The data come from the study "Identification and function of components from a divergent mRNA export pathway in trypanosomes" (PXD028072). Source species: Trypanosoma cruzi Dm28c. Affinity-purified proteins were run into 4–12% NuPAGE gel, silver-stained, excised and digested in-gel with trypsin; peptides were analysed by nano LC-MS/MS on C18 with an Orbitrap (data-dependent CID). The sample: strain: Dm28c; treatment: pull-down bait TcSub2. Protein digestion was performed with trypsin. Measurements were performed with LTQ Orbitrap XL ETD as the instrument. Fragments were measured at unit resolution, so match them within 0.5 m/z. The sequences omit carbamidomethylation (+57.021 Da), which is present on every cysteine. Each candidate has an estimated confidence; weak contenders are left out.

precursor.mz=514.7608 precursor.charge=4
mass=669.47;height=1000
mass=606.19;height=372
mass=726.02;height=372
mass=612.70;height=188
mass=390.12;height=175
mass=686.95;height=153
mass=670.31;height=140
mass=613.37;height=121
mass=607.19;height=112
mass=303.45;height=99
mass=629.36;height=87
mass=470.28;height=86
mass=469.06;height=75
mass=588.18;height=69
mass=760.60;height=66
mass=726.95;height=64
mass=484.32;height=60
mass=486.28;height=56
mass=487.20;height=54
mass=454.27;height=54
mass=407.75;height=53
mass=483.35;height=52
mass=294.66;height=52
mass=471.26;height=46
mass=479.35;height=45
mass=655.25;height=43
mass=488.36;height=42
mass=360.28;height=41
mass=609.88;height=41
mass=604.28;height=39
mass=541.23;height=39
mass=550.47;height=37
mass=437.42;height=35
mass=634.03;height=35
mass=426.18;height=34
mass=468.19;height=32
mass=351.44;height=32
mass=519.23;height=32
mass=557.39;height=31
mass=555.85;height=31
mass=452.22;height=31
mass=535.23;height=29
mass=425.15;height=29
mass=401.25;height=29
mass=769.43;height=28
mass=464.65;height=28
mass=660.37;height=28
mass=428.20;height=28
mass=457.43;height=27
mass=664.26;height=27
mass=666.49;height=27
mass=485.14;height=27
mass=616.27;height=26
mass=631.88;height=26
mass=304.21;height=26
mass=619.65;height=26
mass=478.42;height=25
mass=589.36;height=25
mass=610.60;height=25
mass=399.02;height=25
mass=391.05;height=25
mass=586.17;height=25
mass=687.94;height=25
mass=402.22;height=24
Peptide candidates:
- RLPFDTAHNGDLLSESQR | 99%
Calculated monoisotopic mass: 2055.0134 Da
Precursor mass error: +0.4 ppm
Share of listed intensity explained: 49%
Organism: Trypanosoma cruzi
Observed mass: 2055.014 Da
Residues the ladder does not order: R1-D5, T6-D11, S16-R18
Identified fragments: [(390.12, "y_3"), (519.23, "y_4"), (606.19, "y_5"), (629.36, "b_5"), (612.70, "b_11^2"), (669.47, "b_12^2"), (726.02, "b_13^2"), (391.05, "y_3 13C"), (607.19, "y_5 13C")]